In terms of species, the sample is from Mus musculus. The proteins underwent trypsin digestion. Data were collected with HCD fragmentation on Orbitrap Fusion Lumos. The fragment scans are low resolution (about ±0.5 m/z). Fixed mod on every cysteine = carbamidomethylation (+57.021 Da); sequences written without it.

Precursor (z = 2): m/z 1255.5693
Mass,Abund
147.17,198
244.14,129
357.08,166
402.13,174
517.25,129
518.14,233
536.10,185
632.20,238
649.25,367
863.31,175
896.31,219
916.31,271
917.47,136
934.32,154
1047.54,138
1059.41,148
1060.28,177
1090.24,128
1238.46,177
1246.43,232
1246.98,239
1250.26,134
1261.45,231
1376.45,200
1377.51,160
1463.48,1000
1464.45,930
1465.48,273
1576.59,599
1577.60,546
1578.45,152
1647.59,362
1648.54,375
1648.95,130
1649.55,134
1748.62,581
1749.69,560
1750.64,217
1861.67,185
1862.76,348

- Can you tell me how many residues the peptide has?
  Length: 21 residues.

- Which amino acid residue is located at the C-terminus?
  Arginine, i.e. R.

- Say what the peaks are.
  402.13 is y3 +INR, 517.25 is y4 +D, 896.31 is y7 +YTD, 1059.41 is y8 +Y, 1261.45 is y10 +SD, 1376.45 is y11 +D, 1463.48 is y12 +S, 1576.59 is y13 +I, 1647.59 is y14 +A, 1748.62 is y15 +T, 536.10 is b4, 649.25 is b5 +L, 863.31 is b7 +LT, 934.32 is b8 +A, 1047.54 is b9 +I, 518.14 is b4-H2O, 916.31 is b8-H2O, 632.20 is y5 or b5-NH3, 1861.67 is y16 or b16-NH3, 1246.43 is precursor-H2O(2+), 917.47 is b8-H2O M+1, 1377.51 is y11 M+1, 1464.45 is y12 M+1, 1577.60 is y13 M+1, 1648.54 is y14 M+1, 1749.69 is y15 M+1

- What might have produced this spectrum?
  EYNELLTAISDSDYYTDDINR (confidence 99%)

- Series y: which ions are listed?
  y3, y4, y7, y8, y10, y11, y12, y13, y14 and y15.

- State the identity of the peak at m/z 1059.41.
  The peak at m/z 1059.41 is assigned to y8, which represents the last 8 residues (YYTDDINR), charge 1+.